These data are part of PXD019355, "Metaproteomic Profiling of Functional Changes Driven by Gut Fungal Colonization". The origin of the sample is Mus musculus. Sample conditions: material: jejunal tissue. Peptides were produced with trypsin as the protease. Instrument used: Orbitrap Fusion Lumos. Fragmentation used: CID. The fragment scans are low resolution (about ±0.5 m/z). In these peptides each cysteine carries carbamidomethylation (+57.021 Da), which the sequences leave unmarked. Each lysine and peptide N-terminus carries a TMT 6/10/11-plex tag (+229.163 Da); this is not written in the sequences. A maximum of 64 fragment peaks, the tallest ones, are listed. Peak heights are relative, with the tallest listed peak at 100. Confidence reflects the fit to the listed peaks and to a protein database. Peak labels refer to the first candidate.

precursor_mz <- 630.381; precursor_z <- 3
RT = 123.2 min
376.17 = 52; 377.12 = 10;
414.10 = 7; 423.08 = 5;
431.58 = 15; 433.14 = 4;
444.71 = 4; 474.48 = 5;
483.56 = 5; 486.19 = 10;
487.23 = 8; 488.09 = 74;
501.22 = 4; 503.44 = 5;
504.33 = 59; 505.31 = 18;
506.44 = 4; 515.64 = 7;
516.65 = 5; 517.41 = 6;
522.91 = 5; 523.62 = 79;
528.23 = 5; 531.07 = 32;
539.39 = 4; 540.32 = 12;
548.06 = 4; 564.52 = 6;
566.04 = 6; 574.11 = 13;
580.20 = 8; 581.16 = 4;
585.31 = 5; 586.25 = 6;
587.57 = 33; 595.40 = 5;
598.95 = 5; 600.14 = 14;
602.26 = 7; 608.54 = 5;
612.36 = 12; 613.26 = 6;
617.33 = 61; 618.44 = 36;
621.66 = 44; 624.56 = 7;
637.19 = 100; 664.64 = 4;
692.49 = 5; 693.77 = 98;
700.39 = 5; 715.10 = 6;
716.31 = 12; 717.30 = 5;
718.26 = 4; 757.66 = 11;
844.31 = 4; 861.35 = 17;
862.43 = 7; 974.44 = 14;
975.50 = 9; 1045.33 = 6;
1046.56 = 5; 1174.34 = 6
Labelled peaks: {"376.17": "y1+ +K", "504.33": "y2+ +Q", "617.33": "y3+ +L", "716.31": "y4+ +V", "585.31": "b3+ +QLN", "861.35": "b5+ +EF", "974.44": "b6+ +L", "488.09": "b6++", "523.62": "b7++ +A", "587.57": "b8++ +Q", "637.19": "b9++ +V", "693.77": "b10++ +L", "486.19": "y2-H2O+", "757.66": "b11++ or y11-H2O++", "377.12": "y1+ iso1", "505.31": "y2+ iso1", "717.30": "y4+ iso1", "862.43": "b5+ iso1", "975.50": "b6+ iso1"}
Possible identities:
1. QLNEFLAQVLQK 99%
Modifications: only the fixed ones
Chemical formula: C81[13C]8H147N19[15N]2O23
Backbone bonds with an ion: 8 of 11
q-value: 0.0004
Protein's organism: Mus musculus
Observed mass: 1888.121 Da
Cleavage: one end was not made by the enzyme